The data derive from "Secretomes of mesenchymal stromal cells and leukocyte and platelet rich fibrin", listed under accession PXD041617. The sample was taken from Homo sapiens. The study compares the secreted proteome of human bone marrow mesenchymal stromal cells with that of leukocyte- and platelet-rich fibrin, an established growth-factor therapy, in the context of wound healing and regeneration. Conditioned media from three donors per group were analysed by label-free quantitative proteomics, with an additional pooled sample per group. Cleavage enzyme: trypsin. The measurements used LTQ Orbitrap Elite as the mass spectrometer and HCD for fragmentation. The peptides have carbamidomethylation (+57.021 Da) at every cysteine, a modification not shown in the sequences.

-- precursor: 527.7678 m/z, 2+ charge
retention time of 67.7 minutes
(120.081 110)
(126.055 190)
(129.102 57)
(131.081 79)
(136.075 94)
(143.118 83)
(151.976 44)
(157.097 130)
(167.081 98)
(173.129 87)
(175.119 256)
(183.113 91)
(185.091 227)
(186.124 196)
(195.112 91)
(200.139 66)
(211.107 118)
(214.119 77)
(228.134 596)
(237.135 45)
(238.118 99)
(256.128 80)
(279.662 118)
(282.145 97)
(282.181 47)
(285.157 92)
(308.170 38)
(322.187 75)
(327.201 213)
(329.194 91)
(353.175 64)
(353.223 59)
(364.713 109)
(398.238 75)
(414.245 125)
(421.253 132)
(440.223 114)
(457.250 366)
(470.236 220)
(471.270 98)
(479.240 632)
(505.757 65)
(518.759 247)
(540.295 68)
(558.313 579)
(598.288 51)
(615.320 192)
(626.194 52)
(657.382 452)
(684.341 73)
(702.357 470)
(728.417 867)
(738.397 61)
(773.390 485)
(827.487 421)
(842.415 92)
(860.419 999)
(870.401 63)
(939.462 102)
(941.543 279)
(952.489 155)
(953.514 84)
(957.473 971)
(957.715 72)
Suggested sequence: PPSASGTPGQR
How sure: 99%
Modifications: none
Chemical formula: C43H71N15O16
Calculated monoisotopic mass: 1053.5203 Da
Precursor error: +0.7 ppm
Matched intensity: 48%
Bond coverage: 7 of 10
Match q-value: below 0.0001
Neutral mass: 1053.521 Da
Ion assignments: int PS-CO = 157.097 | int PS-H2O = 167.081 | y1 = 175.119 | int PS = 185.091 | b2 = 195.112 | int PSA-H2O = 238.118 | int PSA = 256.128 | b3 = 282.145 | y4-NH3 = 440.223 | y4 = 457.250 | y10-H2O^2 = 470.236 | y10^2 = 479.240 | prec-H2O^2 = 518.759 | b7 = 598.288 | y6 = 615.320 | y7-H2O = 684.341 | y7 = 702.357 | y8 = 773.390 | y9-H2O = 842.415 | y9 = 860.419 | y10-H2O = 939.462 | y10 = 957.473